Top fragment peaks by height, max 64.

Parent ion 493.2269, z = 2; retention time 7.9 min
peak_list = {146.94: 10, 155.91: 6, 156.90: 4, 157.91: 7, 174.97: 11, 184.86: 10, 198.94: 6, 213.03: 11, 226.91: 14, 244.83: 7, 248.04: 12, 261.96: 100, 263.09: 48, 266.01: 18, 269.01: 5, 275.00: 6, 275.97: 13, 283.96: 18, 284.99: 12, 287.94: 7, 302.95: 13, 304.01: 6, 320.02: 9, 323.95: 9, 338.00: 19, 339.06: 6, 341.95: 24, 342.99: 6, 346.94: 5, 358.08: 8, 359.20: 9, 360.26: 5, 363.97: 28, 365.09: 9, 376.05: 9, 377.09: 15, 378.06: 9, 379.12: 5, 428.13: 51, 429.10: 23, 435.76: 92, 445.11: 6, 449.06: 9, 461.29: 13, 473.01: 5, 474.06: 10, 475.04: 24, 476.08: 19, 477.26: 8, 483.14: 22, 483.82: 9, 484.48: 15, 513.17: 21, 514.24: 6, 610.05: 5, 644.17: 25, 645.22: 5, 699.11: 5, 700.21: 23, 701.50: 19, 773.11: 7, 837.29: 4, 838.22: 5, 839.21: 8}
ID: DPEMHQTK (confidence 99%)
Elemental formula: C40H64N12O15S | Calculated monoisotopic mass: 984.4335 Da | Precursor mass error: +5.8 ppm | Intensity explained: 28% | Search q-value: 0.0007 | Neutral mass: 984.439 Da | Stretches of unproven order: none
Interpreted peaks: 435.76: y7^2, 644.17: y5, 341.95: b3, 513.17: y4, 248.04: y2, 213.03: b2, 184.86: a2, 146.94: y1, 323.95: b3-18, 376.05: y3, 839.21: b7, 358.08: y3-18, 773.11: y6, 514.24: y4 isotope, 445.11: a4, 473.01: b4, 610.05: b5, 645.22: y5 isotope

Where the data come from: The sample was taken from Escherichia coli. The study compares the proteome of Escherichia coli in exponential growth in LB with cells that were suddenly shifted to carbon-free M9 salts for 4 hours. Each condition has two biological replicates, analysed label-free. Recorded for this sample: material: cells. The proteins were cleaved with trypsin. Acquisition details: instrument LTQ Orbitrap Elite, fragmentation CID. Fragment masses are of low resolution, good to about 0.5 m/z.